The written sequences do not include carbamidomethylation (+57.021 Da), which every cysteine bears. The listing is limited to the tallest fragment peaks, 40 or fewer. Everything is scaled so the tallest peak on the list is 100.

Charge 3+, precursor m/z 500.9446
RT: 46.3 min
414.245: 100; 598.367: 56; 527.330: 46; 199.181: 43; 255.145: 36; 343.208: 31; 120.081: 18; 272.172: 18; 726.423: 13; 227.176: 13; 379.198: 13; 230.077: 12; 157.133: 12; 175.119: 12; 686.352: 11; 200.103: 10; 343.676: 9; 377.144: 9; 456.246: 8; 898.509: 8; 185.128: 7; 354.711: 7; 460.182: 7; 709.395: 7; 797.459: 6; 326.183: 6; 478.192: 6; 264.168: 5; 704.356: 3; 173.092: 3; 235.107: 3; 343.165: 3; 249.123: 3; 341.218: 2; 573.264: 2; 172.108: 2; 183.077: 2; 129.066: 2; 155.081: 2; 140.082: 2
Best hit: LINDFTAQALAAPR
Assignment confidence: 0.99
Modifications: none; Chemical formula: C67H109N19O20; Calculated mass: 1499.8096 Da; Precursor mass error: +1.6 ppm; Source protein: Glucokinase (glk, B8GXA8); Location: 105-118; Species: Caulobacter vibrioides; Observed mass: 1499.812 Da
Identified fragments: {"F immonium": 120.081, "int(TA-H2O)": 155.081, "int(AL-CO)": 157.133, "y3++": 172.108, "int(TA)": 173.092, "y1+": 175.119, "int(AL)": 185.128, "a2+": 199.181, "int(AQ)": 200.103, "b2+": 227.176, "int(ND)": 230.077, "int(FT)": 249.123, "y2-NH3+": 255.145, "y5++": 264.168, "y2+": 272.172, "y3-NH3+": 326.183, "b3+": 341.218, "y3+": 343.208, "int(NDF)": 377.144, "y4+": 414.245, "b4+": 456.246, "int(NDFT)": 478.192, "y5+": 527.330, "y6+": 598.367, "b6-H2O+": 686.352, "b6+": 704.356, "y7-NH3+": 709.395, "y7+": 726.423, "y8+": 797.459, "y9+": 898.509}

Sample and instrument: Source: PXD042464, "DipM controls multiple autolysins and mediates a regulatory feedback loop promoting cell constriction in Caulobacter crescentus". Material from Caulobacter vibrioides was analysed. Recorded for this sample: strain: NA1000 derivative; material: cells; extract: anti-FLAG co-immunoprecipitation after formaldehyde crosslinking. Enzyme: trypsin. Spectra were acquired by HCD fragmentation; the instrument was Q Exactive Plus.